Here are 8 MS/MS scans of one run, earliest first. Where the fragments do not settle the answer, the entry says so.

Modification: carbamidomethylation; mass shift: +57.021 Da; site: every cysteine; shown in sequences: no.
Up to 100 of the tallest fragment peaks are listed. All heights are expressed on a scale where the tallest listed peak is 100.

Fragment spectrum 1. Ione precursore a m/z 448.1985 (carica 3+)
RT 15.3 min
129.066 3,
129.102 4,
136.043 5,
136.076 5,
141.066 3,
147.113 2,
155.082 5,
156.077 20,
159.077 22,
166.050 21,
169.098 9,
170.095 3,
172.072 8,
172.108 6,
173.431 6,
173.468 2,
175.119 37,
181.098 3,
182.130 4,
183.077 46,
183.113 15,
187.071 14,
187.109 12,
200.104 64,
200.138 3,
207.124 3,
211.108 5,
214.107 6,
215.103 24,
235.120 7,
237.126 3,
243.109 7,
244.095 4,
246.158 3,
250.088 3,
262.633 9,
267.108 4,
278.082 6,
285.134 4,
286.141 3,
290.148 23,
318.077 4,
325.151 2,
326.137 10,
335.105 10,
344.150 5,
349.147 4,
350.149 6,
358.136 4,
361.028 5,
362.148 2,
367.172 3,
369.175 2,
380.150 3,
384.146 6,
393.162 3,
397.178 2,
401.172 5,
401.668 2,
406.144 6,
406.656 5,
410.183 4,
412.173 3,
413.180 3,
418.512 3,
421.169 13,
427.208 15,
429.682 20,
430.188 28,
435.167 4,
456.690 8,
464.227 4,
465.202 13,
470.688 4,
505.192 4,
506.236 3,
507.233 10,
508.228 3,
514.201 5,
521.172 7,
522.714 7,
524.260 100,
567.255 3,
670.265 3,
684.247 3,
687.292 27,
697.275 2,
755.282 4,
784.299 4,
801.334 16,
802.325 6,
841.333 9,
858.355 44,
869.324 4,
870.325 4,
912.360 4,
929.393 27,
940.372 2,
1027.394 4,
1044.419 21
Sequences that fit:
1) AQVDAGNM[Dioxidation]PHDR (prob. 90%)
PTMs: dioxidation on M8
Source protein: Electron transfer flavoprotein FAD-binding domain protein (etfA, D5RDU7)
Location: 304-315
Organism: Fusobacterium nucleatum
What each peak is:
y1 175.119
y2 290.148
y3 427.208
y3^2 214.107
y4 524.260
y4^2 262.633
y5 687.292
y5^2 344.150
y6 801.334
y6^2 401.172
y7 858.355
y7^2 429.682
y8 929.393
y8^2 465.202
y9 1044.419
y9^2 522.714
b2 200.104
y3-17 410.183
y4-17 507.233
y5-17 670.265
y7-17 841.333
y7-17^2 421.169
y8-17 912.360
y8-17^2 456.690
y9-17 1027.394
y9-17^2 514.201
b2-17 183.077
b4-17 397.178
a2 172.108
internal-AG 129.066
internal-DA-28 159.077
internal-GN 172.072
internal-DA 187.071
internal-VD-28 187.109
internal-PH-28 207.124
internal-VD 215.103
internal-PH 235.120
internal-AGN 243.109
internal-DAG 244.095
internal-NM[Dioxidation]-28 250.088
internal-NM[Dioxidation] 278.082
internal-VDA 286.141
internal-GNM[Dioxidation] 335.105
internal-PHD 350.149
internal-DAGN 358.136
internal-AGNM[Dioxidation] 406.144

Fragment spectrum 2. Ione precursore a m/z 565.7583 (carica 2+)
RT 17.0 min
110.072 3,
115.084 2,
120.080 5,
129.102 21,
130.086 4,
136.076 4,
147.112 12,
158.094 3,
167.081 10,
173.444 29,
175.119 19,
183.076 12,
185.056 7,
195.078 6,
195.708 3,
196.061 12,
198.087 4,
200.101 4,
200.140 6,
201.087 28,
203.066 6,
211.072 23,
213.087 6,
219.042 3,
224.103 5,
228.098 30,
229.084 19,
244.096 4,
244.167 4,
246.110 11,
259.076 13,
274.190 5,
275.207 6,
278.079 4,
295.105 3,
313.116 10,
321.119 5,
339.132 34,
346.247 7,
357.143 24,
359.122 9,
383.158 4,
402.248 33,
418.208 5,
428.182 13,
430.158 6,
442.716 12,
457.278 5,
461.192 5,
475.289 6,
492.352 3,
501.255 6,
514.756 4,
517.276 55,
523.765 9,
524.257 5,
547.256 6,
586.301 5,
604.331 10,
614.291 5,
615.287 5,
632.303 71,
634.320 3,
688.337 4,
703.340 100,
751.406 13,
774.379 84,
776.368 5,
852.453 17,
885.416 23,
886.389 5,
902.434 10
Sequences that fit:
1) [Delta:H(2)C(2)]-DSQAADDQVR (prob. 90%)
PTMs: an acetaldehyde adduct on the N-terminus
Source protein: Major outer membrane protein (HMPREF0397_1003, D5RCR8)
Location: 123-132
Organism: Fusobacterium nucleatum
What each peak is:
y1 175.119
y2 274.190
y3 402.248
y4 517.276
y5 632.303
y6 703.340
y7 774.379
y8 902.434
b2 229.084
b3 357.143
b4 428.182
y1-17 158.094
y5-18 614.291
y8-17 885.416
y8-18^2 442.716
b2-18 211.072
b3-18 339.132
a2 201.087
internal-DQ 244.096
internal-DDQ 359.122
internal-ADDQ 430.158

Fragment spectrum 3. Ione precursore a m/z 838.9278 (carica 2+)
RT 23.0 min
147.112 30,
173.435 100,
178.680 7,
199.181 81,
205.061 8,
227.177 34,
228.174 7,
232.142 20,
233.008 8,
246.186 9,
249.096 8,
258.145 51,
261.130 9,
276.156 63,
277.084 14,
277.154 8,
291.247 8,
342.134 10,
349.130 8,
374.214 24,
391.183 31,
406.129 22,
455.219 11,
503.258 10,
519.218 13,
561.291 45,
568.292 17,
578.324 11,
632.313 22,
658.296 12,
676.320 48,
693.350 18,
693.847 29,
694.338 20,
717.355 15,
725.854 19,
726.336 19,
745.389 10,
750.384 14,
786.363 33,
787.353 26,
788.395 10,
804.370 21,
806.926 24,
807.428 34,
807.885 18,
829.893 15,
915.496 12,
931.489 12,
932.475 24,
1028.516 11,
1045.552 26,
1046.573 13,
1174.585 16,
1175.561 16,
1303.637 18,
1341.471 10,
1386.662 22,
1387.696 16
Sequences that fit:
1) LIM[Oxidation]EELKQN[Deamidated]GIDEK (prob. 99%)
PTMs: oxidation on M3 and deamidation on N9
Source protein: ATPase (HMPREF0397_0340, D5RAV5)
Location: 37-50
Organism: Fusobacterium nucleatum
What each peak is:
y1 147.112
y2 276.156
y3 391.183
y5 561.291
y6 676.320
y7 804.370
y8 932.475
y9 1045.552
y10 1174.585
y11 1303.637
y12^2 725.854
b2 227.177
b3 374.214
b4 503.258
b6 745.389
y2-18 258.145
y6-18 658.296
y7-18 786.363
y7-17 787.353
y9-17 1028.516
y12-64^2 693.847
a2 199.181
parent-64^2 806.926
internal-IM[Oxidation] 261.130
internal-M[Oxidation]EE 406.129
internal-IM[Oxidation]EE 519.218
parent-64^2 isotope 807.428

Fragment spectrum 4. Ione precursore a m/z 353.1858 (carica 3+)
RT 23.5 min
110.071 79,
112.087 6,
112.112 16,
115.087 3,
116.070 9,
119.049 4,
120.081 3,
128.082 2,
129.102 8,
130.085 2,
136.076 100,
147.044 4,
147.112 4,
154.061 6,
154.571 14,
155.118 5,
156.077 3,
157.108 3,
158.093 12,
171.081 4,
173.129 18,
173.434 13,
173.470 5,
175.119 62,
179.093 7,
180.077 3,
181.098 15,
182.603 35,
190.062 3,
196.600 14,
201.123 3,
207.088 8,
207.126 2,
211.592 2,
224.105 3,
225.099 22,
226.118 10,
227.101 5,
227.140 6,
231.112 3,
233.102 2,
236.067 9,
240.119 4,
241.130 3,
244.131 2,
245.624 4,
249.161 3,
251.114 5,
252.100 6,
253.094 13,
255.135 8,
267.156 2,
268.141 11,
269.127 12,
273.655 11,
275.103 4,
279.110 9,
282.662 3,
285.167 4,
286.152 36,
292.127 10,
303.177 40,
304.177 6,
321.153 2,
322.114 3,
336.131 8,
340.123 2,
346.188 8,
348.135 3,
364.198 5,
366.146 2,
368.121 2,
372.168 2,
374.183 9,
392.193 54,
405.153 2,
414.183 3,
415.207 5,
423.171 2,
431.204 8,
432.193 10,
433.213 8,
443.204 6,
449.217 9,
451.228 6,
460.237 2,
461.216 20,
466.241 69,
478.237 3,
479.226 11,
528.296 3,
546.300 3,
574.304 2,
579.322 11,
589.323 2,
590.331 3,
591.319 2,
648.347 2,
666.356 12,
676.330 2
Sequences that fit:
1) [Delta:H(2)C(2)]-LDHSLYQR (prob. 85%)
PTMs: an acetaldehyde adduct on the N-terminus
Source protein: UDP-4-keto-6-deoxy-N-acetylglucosamine 4-aminotransferase (pseC, D5RFF7)
Location: 255-262
Organism: Fusobacterium nucleatum
What each peak is:
y1 175.119
y2 303.177
y3 466.241
y4 579.322
y5 666.356
b2 255.135
b3 392.193
b3^2 196.600
b4 479.226
b4^2 240.119
y1-18 157.108
y1-17 158.093
y2-18 285.167
y2-17 286.152
y3-17 449.217
y5-18 648.347
b3-18 374.183
b4-18 461.216
b4-18^2 231.112
b5-18 574.304
b7-18^2 433.213
a1 112.112
a2 227.140
a3 364.198
a4 451.228
internal-SL-28 173.129
internal-SL 201.123
internal-HS-18 207.088
internal-HS 225.099
internal-DH 253.094
internal-YQ 292.127
internal-DHS-18 322.114
internal-DHS 340.123
imm. H 110.071
imm. R-17 112.087
imm. Y 136.076

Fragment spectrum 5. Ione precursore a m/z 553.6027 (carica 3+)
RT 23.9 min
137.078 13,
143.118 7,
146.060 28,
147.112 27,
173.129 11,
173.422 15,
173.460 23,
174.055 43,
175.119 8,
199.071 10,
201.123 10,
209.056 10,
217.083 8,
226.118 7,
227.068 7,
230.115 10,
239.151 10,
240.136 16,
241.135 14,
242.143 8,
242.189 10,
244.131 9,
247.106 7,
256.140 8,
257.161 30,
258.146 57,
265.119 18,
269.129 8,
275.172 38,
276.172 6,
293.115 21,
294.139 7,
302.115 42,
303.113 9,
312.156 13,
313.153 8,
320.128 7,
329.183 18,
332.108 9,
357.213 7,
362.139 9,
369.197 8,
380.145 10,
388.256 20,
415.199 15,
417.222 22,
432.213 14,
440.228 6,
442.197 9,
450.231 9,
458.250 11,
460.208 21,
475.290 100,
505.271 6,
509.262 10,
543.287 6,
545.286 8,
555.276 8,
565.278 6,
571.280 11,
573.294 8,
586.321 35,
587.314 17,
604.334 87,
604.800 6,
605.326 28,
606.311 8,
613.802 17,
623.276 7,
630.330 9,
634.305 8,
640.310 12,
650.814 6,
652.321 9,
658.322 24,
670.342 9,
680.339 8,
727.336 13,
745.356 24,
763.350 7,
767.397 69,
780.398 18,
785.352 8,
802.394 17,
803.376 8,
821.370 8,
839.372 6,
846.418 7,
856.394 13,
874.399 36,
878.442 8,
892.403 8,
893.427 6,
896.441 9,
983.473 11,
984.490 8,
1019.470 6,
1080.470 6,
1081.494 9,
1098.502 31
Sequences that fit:
1) EW[Trp->Kynurenin]LKDSEYESLQK (prob. 90%)
PTMs: oxidation to kynurenine on W2
Source protein: UDP-4-keto-6-deoxy-N-acetylglucosamine 4-aminotransferase (pseC, D5RFF7)
Location: 289-301
Organism: Fusobacterium nucleatum
What each peak is:
y1 147.112
y2 275.172
y3 388.256
y4 475.290
y5 604.334
y6 767.397
y7 896.441
y8 983.473
y9 1098.502
y10^2 613.802
y11^2 670.342
b2 320.128
b7 892.403
y2-18 257.161
y2-17 258.146
y5-18 586.321
y10-18^2 604.800
b2-18 302.115
b3-18 415.199
b5-18 658.322
b6-18 745.356
b7-18 874.399
internal-SL-28 173.129
internal-SE-18 199.071
internal-SL 201.123
internal-SE 217.083
internal-LK 242.189
internal-KD 244.131
internal-EY-28 265.119
internal-EY 293.115
internal-SLQ 329.183
internal-DSE 332.108
internal-LKD 357.213
internal-SEY-18 362.139
internal-SEY 380.145
internal-KDSE 460.208

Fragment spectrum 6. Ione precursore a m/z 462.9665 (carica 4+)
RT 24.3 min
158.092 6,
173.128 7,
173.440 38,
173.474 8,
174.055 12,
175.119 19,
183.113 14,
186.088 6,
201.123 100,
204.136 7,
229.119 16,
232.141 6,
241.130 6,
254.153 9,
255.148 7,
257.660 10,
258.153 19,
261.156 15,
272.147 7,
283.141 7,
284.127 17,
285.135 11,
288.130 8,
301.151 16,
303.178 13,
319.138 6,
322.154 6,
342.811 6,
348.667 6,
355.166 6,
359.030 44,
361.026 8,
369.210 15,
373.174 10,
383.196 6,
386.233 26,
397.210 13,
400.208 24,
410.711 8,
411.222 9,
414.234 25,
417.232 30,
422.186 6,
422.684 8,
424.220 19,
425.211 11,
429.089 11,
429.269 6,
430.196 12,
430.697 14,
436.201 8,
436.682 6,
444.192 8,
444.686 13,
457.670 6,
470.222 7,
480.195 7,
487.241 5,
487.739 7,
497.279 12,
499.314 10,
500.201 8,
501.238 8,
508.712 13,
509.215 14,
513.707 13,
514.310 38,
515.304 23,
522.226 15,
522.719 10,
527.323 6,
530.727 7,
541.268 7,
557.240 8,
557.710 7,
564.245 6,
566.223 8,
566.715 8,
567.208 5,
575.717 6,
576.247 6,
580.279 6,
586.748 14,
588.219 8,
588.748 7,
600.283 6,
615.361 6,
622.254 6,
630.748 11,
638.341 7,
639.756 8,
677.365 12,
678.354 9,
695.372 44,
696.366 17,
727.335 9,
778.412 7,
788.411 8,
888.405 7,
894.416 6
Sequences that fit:
1) KGDIIFDTDEYPNRK, carrying a calcium ion in place of two protons (+37.947 Da) at an undetermined site (prob. 90%)
Source protein: Acetyl-CoA C-acetyltransferase (atoB, D5RE94)
Location: 209-223
Organism: Fusobacterium nucleatum
What each peak is:
y4 514.310
y4^2 257.660
y5 677.365
y7^2 480.195
y8^2 530.727
b3 301.151
b4 414.234
b5 527.323
b9^2 522.226
b10^2 586.748
y4-17 497.279
y6-18 788.411
b3-18 283.141
b3-17 284.127
b4-17 397.210
b9-17^2 513.707

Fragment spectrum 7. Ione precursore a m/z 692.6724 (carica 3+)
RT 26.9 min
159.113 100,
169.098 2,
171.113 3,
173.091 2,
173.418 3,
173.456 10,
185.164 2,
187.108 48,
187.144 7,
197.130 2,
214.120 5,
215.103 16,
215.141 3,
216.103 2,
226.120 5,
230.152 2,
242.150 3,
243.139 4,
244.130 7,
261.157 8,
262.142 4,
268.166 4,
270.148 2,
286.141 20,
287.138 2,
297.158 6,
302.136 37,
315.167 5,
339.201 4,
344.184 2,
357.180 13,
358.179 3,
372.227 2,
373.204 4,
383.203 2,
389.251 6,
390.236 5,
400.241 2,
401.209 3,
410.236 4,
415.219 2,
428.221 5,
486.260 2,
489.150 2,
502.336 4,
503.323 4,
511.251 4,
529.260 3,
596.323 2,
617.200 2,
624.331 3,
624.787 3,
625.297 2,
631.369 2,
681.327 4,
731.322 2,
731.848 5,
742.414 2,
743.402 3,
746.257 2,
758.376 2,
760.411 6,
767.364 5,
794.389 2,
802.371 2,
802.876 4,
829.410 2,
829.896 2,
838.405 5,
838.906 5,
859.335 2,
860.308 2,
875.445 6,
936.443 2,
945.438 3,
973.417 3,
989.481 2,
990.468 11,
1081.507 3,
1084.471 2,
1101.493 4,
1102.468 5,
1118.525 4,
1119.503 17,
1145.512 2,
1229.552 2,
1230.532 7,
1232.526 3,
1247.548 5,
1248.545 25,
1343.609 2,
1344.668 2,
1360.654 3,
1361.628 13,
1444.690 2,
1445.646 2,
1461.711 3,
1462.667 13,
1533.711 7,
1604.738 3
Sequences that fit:
1) SVDVAAATLEEDDQ[Deamidated]ELKNK (prob. 80%)
2) SVDVAAATLEEDDQELKN[Deamidated]K (prob. 15%)
The fragments leave the site open.
Source protein: Electron transfer flavoprotein FAD-binding domain protein (etfA, D5RDU7)
Location: 64-82
Organism: Fusobacterium nucleatum
What each peak is for the first candidate:
y2 261.157
y3 389.251
y4 502.336
y5 631.369
y6 760.411
y7 875.445
y8 990.468
y9 1119.503
y10 1248.545
y10^2 624.787
y11 1361.628
y11^2 681.327
y12 1462.667
y12^2 731.848
y13 1533.711
y13^2 767.364
y14 1604.738
y14^2 802.876
y15^2 838.405
y17^2 945.438
b2 187.108
b3 302.136
b4 401.209
b14 1445.646
y2-17 244.130
y3-17 372.227
y6-18 742.414
y6-17 743.402
y9-18 1101.493
y10-18 1230.532
y11-18 1343.609
y12-18 1444.690
y13-18^2 758.376
y15-18^2 829.410
y15-17^2 829.896
y17-18^2 936.443
b2-18 169.098
a2 159.113
a4 373.204
internal-VA 171.113
internal-AT 173.091
internal-AAA 214.120
internal-VD 215.103
internal-VAA 242.150
internal-DVA 286.141
internal-AAAT 315.167
internal-ATLE 415.219
y15^2 isotope 838.906

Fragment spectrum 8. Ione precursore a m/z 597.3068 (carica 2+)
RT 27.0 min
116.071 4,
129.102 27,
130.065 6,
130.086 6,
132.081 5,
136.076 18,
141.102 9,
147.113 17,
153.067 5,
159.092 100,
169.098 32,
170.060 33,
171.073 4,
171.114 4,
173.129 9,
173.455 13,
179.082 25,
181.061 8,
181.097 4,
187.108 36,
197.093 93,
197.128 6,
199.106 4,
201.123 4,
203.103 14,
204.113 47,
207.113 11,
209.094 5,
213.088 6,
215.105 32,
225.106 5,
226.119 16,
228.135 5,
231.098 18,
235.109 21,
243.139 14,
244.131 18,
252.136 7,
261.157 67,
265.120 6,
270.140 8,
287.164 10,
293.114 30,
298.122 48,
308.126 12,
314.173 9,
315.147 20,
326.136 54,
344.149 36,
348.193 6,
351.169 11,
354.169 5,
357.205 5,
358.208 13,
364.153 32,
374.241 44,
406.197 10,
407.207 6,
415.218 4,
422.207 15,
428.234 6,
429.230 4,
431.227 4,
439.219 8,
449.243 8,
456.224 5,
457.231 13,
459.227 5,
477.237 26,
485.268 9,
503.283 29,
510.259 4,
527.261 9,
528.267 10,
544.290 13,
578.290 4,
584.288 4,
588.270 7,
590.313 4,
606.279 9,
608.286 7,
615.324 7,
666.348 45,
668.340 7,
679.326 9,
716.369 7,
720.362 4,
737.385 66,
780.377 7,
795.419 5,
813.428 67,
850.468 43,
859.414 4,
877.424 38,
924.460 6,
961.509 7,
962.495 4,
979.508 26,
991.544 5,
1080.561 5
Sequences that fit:
1) [Acetyl]-ATELAYEINK (prob. 85%)
PTMs: acetylation on the N-terminus
Source protein: Electron transfer flavoprotein FAD-binding domain protein (etfA, D5RDU7)
Location: 31-40
Organism: Fusobacterium nucleatum
What each peak is:
y1 147.113
y2 261.157
y3 374.241
y4 503.283
y5 666.348
y6 737.385
y7 850.468
y8 979.508
y9 1080.561
b2 215.105
b3 344.149
b4 457.231
b5 528.267
y1-18 129.102
y1-17 130.086
y2-17 244.131
y4-18 485.268
y6-17 720.362
y8-18 961.509
y8-17 962.495
b2-18 197.093
b3-18 326.136
b4-18 439.219
b5-18 510.259
a2 187.108
internal-TE-28 203.103
internal-AY-28 207.113
internal-TE-18 213.088
internal-IN 228.135
internal-TE 231.098
internal-AY 235.109
internal-YE-28 265.120
internal-YE 293.114
internal-ELA 314.173
internal-LAY 348.193
internal-AYE 364.153
internal-YEI 406.197
internal-TELA 415.218
internal-ELAY 477.237
imm. Y 136.076

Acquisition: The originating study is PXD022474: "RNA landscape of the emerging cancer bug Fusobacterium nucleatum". The origin of the sample is Fusobacterium nucleatum subsp. nucleatum ATCC 23726. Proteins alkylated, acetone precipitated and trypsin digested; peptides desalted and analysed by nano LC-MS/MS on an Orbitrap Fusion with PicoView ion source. For digestion, trypsin was used. Run on Orbitrap Fusion, fragmented with HCD.